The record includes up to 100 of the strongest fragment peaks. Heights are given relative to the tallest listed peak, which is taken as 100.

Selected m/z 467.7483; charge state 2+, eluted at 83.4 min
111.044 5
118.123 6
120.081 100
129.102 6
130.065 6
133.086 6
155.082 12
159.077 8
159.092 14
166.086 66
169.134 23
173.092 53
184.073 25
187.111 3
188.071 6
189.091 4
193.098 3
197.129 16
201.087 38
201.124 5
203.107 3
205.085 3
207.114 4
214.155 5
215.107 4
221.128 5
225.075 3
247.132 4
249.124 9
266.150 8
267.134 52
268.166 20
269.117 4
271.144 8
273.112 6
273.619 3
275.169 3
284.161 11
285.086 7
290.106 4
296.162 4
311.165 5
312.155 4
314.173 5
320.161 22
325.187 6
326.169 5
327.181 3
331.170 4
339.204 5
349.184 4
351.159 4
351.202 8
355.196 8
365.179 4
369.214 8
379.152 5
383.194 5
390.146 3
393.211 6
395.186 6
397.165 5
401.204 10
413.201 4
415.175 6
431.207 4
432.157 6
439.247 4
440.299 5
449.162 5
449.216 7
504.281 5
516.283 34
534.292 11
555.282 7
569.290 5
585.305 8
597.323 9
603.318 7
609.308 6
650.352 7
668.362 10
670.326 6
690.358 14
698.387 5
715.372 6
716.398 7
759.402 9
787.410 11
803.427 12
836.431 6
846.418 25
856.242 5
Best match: AELSPVATF
Conf.: 99%
Mods: none
Calculated monoisotopic mass: 933.4807 Da
Intensity explained: 57%
Cleavages seen: 6 of 8
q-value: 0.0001
From protein: 11-beta-hydroxysteroid dehydrogenase type 2 (HSD11B2, P80365)
Protein positions: 177-185
Measured neutral mass: 933.482 Da
Order taken from the database: A1-E2, P5-V6
Explained peaks: imm. F = 120.081 | y1 = 166.086 | internal PV-CO = 169.134 | a2 = 173.092 | internal PV = 197.129 | b2 = 201.087 | internal LS = 201.124 | y2-H2O = 249.124 | internal SPV-H2O = 266.150 | y2 = 267.134 | internal PVA = 268.166 | internal SPV = 284.161 | b3-H2O = 296.162 | b3 = 314.173 | y3-H2O = 320.161 | internal SPVA = 355.196 | internal PVAT = 369.214 | b4-H2O = 383.194 | b4 = 401.204 | y5-H2O = 516.283 | y5 = 534.292 | b6 = 597.323 | y6-H2O = 603.318 | b7-H2O = 650.352 | b7 = 668.362 | y7-H2O = 716.398

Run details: The sample was obtained from Homo sapiens. Sample conditions: material: primary tumor tissue (sigmoid colon); clinical group: colon adenocarcinoma; extract: HLA class I peptides (W6/32 immunoprecipitation). Protease treatment was omitted before the peptides were measured. The peptides were measured on Orbitrap Ascend.